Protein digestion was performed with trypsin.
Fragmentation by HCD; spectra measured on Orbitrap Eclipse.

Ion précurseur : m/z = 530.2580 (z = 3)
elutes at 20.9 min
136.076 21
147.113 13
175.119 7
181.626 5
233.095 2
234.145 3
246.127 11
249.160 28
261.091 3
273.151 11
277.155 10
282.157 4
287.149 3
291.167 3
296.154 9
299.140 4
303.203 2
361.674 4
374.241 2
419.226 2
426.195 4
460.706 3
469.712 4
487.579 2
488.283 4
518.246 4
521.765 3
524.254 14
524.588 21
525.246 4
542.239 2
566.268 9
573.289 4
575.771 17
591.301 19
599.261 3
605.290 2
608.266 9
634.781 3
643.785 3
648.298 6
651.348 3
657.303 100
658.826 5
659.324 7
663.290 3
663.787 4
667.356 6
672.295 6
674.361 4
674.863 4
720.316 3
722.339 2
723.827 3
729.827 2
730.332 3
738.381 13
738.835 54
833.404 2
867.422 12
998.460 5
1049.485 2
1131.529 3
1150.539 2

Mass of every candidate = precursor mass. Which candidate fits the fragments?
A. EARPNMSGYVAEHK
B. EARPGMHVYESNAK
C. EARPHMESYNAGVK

Result: C, EARPHMESYNAGVK. b and y ions matched in the spectrum: 1 for A, 2 for B and 17 for C.

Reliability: 99%
Fragment matches:
147.11	y1
303.20	y3
374.24	y4
488.28	y5
651.35	y6
738.38	y7
867.42	y8
998.46	y9
591.30	b5
296.15	b5^2+
722.34	b6
361.67	b6^2+
426.20	b7^2+
469.71	b8^2+
608.27	b10^2+
643.79	b11^2+
672.30	b12^2+
573.29	b5-H2O
287.15	b5-H2O^2+
460.71	b8-H2O^2+
542.24	b9-H2O^2+
599.26	b10-H2O^2+
634.78	b11-H2O^2+
663.29	b12-H2O^2+
663.79	b12-NH3^2+
524.25	precursor-H2O^3+
136.08	imm. Y
524.59	precursor-H2O^3+ iso1